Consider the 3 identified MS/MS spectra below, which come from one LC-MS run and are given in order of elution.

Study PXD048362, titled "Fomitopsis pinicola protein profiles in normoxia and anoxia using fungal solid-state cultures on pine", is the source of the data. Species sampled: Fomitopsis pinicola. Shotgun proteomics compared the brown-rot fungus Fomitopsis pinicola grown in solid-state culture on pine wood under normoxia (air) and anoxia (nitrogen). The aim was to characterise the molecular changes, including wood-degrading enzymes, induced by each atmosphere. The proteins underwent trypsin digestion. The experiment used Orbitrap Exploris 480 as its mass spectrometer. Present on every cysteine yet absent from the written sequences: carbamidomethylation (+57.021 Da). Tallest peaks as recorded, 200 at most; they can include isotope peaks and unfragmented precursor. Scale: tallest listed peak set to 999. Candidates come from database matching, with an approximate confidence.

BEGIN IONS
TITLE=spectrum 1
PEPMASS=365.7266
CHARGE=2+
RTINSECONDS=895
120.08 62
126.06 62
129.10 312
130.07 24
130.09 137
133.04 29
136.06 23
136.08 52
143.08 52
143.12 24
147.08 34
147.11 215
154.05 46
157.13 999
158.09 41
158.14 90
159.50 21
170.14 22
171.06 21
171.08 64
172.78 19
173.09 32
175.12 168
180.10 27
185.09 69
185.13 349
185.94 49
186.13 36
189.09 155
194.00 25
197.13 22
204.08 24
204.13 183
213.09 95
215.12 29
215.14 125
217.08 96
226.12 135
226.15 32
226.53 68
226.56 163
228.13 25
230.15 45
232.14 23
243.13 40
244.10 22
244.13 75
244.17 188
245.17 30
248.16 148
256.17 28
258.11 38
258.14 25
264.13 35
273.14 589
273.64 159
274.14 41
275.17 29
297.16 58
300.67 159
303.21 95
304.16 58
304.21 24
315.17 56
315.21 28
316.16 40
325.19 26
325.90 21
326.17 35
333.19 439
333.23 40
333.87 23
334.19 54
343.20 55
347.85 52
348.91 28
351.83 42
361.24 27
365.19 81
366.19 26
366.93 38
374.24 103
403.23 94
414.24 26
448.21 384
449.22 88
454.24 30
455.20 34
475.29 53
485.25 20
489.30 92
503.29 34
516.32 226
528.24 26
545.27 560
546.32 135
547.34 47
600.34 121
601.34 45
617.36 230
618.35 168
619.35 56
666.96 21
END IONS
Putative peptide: LAATAVGK [secure]
Explained intensity: 37%
From protein: Coatomer subunit beta' (FOMPIDRAFT_159804, S8FRH1)
Peaks accounted for: y1 147.11, y2 204.13, y3 303.21, y4 374.24, y5 475.29, y6 546.32, y7 617.36, b2 185.13, b3 256.17, y1-18 129.10, y1-17 130.09, y7-17 600.34, y7-17^2 300.67, a2 157.13, internal AAT-18 226.12, internal AVG 228.13, internal AAT 244.13, internal AATA 315.17, a2 iso1 158.14, b2 iso1 186.13, y3 iso1 304.21, y7-17 iso1 601.34

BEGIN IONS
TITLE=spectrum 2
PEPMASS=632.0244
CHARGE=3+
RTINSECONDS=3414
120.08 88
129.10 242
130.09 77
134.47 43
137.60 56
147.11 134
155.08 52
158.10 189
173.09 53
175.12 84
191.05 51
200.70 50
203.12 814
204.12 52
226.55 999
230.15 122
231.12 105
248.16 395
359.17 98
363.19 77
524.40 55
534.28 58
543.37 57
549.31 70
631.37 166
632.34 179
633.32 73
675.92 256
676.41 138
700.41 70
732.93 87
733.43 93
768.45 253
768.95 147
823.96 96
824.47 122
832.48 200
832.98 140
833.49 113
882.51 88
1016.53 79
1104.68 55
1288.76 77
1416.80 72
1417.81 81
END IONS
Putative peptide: MVQANPGIRPVAIALDTK [probable]
Explained intensity: 57%
From protein: Pyruvate kinase (FOMPIDRAFT_87594, S8EID1)
Peaks accounted for: y1 147.11, y2 248.16, y3 363.19, y13^2 675.92, y14^2 732.93, y15^2 768.45, y16^2 832.48, b2 231.12, b3 359.17, b16^2 823.96, y1-18 129.10, y1-17 130.09, y2-18 230.15, y3-18^2 173.09, a2 203.12, internal PG 155.08, a2 iso1 204.12, y13^2 iso1 676.41, y14^2 iso1 733.43, y15^2 iso1 768.95, y16^2 iso1 832.98, y16^2 iso2 833.49

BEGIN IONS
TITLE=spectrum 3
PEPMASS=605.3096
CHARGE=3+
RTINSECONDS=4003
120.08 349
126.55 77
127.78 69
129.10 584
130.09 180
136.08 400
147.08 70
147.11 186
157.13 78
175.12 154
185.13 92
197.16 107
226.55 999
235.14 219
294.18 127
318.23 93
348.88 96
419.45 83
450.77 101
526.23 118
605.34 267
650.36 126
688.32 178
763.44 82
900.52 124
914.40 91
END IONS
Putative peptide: KLDTDDPEHIGWLFK [probable]
Explained intensity: 44%
From protein: NEDD8-activating enzyme E1 catalytic subunit (FOMPIDRAFT_1148591, S8E540)
Peaks accounted for: y1 147.11, y2 294.18, y5 650.36, y6 763.44, y7 900.52, y7^2 450.77, b6 688.32, b8 914.40, b9^2 526.23, y1-18 129.10, y1-17 130.09, imm(F) 120.08